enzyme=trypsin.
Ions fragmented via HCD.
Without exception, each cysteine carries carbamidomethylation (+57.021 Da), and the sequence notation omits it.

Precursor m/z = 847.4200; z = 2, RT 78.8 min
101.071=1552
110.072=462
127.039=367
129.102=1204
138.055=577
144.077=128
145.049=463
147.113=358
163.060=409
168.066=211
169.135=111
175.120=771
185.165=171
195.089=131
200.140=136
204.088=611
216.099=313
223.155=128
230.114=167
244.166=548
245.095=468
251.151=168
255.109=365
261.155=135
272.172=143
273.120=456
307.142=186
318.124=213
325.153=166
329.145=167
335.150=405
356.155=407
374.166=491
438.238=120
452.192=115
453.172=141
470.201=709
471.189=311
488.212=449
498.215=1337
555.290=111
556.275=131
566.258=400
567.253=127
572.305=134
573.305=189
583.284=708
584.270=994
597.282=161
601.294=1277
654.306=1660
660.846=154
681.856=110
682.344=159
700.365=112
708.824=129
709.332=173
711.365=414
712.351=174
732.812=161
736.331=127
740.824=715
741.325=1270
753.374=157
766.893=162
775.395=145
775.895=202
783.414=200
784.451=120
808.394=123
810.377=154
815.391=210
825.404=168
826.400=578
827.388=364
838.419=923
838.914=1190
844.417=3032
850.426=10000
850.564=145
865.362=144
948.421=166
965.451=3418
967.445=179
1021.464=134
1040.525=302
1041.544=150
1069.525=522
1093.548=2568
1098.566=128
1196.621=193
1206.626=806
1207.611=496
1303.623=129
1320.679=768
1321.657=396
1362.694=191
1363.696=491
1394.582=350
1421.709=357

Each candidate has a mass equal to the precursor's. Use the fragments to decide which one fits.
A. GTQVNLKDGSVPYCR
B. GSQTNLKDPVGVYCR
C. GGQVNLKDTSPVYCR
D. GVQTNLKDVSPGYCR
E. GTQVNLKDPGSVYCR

Result: B, GSQTNLKDPVGVYCR.

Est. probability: 99%
Ions assigned:
101.071  imm(Q)
175.120  y_1
216.099  internal SQ
230.114  internal QT
255.109  b_3-H2O
273.120  b_3
318.124  y_2-NH3
335.150  y_2
356.155  b_4-H2O
374.166  b_4
470.201  b_5-H2O
471.189  b_5-NH3
488.212  b_5
498.215  y_3
583.284  b_6-H2O
584.270  b_6-NH3
597.282  y_4
601.294  b_6
654.306  y_5
660.846  y_11++
711.365  y_12++
753.374  y_6
775.395  y_13++
775.895  y_13++ iso1
826.400  b_8-H2O
827.388  b_8-NH3
838.419  precursor-H2O++
838.914  precursor-NH3++
844.417  b_8
850.426  y_7
948.421  y_8-NH3
965.451  y_8
1040.525  b_10
1093.548  y_9
1196.621  b_12
1206.626  y_10
1320.679  y_11
1421.709  y_12